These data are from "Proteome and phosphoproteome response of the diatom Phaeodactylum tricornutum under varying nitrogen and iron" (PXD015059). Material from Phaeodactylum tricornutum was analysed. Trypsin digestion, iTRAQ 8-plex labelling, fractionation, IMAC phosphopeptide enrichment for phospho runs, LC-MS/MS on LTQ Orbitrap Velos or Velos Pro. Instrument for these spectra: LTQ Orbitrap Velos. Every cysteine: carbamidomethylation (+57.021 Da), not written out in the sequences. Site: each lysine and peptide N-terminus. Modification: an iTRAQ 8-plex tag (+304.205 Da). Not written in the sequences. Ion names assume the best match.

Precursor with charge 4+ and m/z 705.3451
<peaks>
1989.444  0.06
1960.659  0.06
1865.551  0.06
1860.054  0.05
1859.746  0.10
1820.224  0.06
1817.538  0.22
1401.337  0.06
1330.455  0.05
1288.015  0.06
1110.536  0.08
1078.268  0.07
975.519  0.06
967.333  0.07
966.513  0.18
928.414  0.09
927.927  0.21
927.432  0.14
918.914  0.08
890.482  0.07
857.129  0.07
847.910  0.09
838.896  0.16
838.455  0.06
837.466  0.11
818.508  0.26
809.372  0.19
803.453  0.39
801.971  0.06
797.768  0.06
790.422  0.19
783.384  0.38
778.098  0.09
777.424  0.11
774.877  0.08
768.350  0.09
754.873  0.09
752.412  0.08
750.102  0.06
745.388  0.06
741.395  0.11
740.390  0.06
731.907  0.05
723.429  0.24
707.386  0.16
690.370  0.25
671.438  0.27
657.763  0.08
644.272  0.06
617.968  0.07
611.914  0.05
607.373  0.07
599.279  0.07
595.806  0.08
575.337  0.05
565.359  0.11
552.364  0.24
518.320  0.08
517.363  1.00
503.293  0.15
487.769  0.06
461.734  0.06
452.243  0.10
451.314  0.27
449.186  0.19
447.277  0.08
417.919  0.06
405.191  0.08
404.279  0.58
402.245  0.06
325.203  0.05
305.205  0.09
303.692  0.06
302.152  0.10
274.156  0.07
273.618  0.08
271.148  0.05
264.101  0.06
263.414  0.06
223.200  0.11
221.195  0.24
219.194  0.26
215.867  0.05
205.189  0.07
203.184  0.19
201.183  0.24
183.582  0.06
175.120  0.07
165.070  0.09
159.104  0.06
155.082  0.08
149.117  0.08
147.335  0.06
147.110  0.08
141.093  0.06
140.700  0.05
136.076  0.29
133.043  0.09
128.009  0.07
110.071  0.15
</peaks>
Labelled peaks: y1 +K (451.314); y3 +GG (565.359); y5 +GT (723.429); y6 +N (837.466); y7^2 +H (487.769); y12^2 (754.873); y13^2 +G (783.384); y15^2 +CQ (927.432); b1 +V (404.279); b2 +I (517.363); b4 +PG (671.438); b5 +F (818.508); y13-NH3^2 (774.877); y14-NH3^2 (838.896); y15-NH3^2 (918.914); internal-PGF (302.152); internal-PGFM[+15.9949] (449.186); immonium H (110.071); immonium C(cam) (133.043); y6 13C (838.455); y15^2 13C (927.927); y15^2 13C2 (928.414)
Peptide call: VIPGFM[+15.9949]CQGGDFTNHNGTGGK
ID confidence: near certain, 99%
Mods: oxidation on M6; Elemental formula: C107[13C]14H188N34[15N]2O37S2; Monoisotopic mass: 2817.3788 Da; Explained intensity: 38%; Backbone bonds with an ion: 12 of 20; Precursor neutral mass: 2817.351 Da; Residues whose order the peaks leave open: P3-G4, C7-Q8, G10-N14, G17-T18